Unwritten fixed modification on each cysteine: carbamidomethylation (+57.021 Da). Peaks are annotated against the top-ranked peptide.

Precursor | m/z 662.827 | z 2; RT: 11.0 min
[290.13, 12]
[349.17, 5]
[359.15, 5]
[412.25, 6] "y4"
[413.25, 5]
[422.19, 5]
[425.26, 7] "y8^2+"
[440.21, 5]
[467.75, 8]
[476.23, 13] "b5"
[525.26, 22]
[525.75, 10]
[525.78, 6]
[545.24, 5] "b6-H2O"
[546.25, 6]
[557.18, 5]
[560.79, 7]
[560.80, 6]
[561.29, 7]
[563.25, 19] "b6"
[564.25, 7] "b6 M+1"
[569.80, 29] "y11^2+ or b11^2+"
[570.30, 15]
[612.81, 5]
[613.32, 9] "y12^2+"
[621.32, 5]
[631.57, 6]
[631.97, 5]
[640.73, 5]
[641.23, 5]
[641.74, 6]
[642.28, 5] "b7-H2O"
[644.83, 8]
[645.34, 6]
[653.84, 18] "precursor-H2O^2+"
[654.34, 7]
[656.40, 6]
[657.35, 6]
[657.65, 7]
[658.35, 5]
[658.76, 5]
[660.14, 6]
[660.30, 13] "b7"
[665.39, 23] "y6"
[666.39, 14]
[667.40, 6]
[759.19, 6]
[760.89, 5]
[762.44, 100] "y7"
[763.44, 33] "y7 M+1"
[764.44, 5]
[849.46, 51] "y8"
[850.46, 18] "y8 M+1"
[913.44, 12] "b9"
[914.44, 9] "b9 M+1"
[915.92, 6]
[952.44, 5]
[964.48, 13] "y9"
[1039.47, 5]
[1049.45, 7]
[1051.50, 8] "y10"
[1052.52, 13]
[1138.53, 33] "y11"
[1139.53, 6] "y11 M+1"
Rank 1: VSSSDSPPRPQPA
Confidence in the match: almost certain
Also possible: -
Chemical formula: C55H89N17O21
Cleavages seen: 8 of 12
Source protein: Reticulon-4 (RTN4, Q9NQC3)
Organism: Homo sapiens
Precursor neutral mass: 1323.639 Da
Specificity: one end was not made by the enzyme
Residues whose order the peaks leave open: P8-R9, P10-A13

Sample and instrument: Sample source (organism): Homo sapiens. The sample: material: neural retina; clinical group: healthy (no visual impairment). For digestion, chymotrypsin was used. The data come from timsTOF Pro 2. Fragment m/z values are accurate only to about 0.5.